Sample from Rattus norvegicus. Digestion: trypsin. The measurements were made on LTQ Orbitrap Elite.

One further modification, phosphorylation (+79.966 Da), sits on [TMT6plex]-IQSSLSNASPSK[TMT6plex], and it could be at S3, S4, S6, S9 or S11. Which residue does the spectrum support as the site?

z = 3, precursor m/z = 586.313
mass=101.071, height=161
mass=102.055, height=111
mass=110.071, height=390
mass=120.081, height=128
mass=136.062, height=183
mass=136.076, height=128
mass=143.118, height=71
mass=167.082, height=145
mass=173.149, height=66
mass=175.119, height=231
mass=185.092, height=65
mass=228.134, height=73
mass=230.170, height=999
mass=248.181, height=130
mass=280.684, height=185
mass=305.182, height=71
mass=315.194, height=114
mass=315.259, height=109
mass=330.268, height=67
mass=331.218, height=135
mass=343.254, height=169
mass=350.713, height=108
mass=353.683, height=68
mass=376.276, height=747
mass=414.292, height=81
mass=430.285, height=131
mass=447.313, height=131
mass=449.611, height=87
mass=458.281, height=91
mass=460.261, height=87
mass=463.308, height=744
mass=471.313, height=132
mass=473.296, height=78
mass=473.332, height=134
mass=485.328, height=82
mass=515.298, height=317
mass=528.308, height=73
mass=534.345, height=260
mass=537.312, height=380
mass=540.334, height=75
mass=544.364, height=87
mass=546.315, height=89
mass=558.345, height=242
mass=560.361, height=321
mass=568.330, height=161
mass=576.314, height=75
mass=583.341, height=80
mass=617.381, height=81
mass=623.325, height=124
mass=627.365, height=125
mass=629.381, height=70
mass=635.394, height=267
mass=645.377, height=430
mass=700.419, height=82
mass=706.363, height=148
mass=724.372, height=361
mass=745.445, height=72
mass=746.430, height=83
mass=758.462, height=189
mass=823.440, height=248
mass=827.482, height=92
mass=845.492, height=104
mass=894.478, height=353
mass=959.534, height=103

Result: site S9, [TMT6plex]-IQSSLSNAS[Phospho]PSK[TMT6plex]. Modification at S9 explains y3²⁺ at 280.684, y2 at 463.308 and y3 at 560.361; modification at S11 does not. Ion evidence (b6 at 845.492 and b7 at 959.534) fits S9, not S6. The assignment to S9 agrees with b4 at 645.377, b5 at 758.462 and b6 at 845.492, while the assignment to S4 does not.

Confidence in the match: 99%
Fragment annotation: {"101.07": "imm. Q", "230.17": "tag ion", "280.68": "y3²⁺", "315.19": "y4-H3PO4²⁺", "315.26": "a1", "343.25": "b1", "350.71": "y5-H3PO4²⁺", "376.28": "y1", "463.31": "y2", "471.31": "b2", "540.33": "b3-H2O", "558.35": "b3", "560.36": "y3", "617.38": "a4", "627.37": "b4-H2O", "629.38": "y4-H3PO4", "645.38": "b4", "700.42": "y5-H3PO4", "758.46": "b5", "827.48": "b6-H2O", "845.49": "b6", "959.53": "b7"}